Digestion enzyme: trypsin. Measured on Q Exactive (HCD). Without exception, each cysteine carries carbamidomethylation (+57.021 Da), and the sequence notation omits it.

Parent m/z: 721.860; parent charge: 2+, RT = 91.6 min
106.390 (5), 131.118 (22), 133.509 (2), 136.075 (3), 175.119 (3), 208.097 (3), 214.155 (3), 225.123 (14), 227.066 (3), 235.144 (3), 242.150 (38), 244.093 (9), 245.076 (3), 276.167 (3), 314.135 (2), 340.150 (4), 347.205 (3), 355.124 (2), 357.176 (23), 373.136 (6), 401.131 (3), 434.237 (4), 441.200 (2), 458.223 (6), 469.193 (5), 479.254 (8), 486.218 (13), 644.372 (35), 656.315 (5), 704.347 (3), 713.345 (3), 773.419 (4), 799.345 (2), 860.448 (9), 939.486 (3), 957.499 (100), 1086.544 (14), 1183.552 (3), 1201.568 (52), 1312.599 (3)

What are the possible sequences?
LQDEPSEPLSATR
Estimated confidence: confident

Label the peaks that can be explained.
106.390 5 n/a
131.118 22 n/a
133.509 2 n/a
136.075 3 n/a
175.119 3 y1
208.097 3 n/a
214.155 3 a2
225.123 14 b2-NH3
227.066 3 int(DE-H2O)
235.144 3 n/a
242.150 38 b2
244.093 9 int(QD)
245.076 3 int(DE)
276.167 3 y2
314.135 2 int(EPS)
340.150 4 b3-NH3
347.205 3 y3
355.124 2 int(QDE-H2O)
357.176 23 b3
373.136 6 int(QDE)
401.131 3 n/a
434.237 4 y4
441.200 2 n/a
458.223 6 a4
469.193 5 b4-NH3
479.254 8 y9++
486.218 13 b4
644.372 35 y6
656.315 5 y12-H2O++
704.347 3 n/a
713.345 3 p-NH3++
773.419 4 y7
799.345 2 b7
860.448 9 y8
939.486 3 y9-H2O
957.499 100 y9
1086.544 14 y10
1183.552 3 y11-H2O
1201.568 52 y11
1312.599 3 y12-NH3

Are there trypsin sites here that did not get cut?
No missed cleavages.

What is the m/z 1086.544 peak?
m/z 1086.544, ion y10, the last 10 residues (EPSEPLSATR), charge 1+.

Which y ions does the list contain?
y1, y2, y3, y4, y6, y7, y8, y9, y10 and y11.

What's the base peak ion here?
Ion: y9. m/z: 957.499. Corresponds to the last 9 residues (PSEPLSATR), charge 1+.